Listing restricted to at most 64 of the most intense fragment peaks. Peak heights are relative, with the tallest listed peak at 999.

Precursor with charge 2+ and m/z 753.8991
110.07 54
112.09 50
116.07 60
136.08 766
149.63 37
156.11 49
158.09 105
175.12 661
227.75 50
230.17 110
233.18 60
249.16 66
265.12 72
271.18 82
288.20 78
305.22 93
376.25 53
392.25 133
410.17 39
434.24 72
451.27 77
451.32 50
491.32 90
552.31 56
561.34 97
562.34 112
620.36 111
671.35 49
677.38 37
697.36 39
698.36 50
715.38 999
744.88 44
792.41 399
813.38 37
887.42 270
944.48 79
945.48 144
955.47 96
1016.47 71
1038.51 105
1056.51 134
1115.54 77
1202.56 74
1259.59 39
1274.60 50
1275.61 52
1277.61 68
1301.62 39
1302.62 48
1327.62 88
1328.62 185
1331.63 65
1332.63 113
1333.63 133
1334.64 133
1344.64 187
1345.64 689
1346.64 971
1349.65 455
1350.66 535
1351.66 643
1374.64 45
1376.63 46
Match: [+304.2071]-SVEGDYTYLR
Confidence in the match: fairly high
Other contenders: nothing close
Modified residues: a TMTpro tag on the N-terminus; Chemical formula: C61[13C]7H104N14[15N]2O22; Precursor mass error: +9.9 ppm; Share of listed intensity explained: 45%; Cleavages seen: 9 of 9; Protein: FACT complex subunit SPT16 (SUPT16H, Q9Y5B9); Species: Homo sapiens; Neutral mass: 1505.784 Da; Specificity: one end was not made by the enzyme; Residues whose order the peaks leave open: none
What each peak is: 112.09 imm. R-17, 136.08 imm. Y, 158.09 y(1)-17, 175.12 y(1), 265.12 internal YT, 271.18 y(2)-17, 288.20 y(2), 305.22 whole tag, 392.25 b(1), 434.24 y(3)-17, 451.27 y(3), 491.32 b(2), 552.31 y(4), 620.36 b(3), 677.38 b(4), 697.36 y(5)-18, 698.36 y(5)-17, 715.38 y(5), 744.88 parent-18^2, 792.41 b(5), 813.38 y(6)-17, 887.42 y(7), 955.47 b(6), 1016.47 y(8), 1038.51 b(7)-18, 1056.51 b(7), 1115.54 y(9)

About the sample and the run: Sample: Homo sapiens. The sample: material: cells. Digestion of the proteins employed trypsin. The experiment used HCD for fragmentation.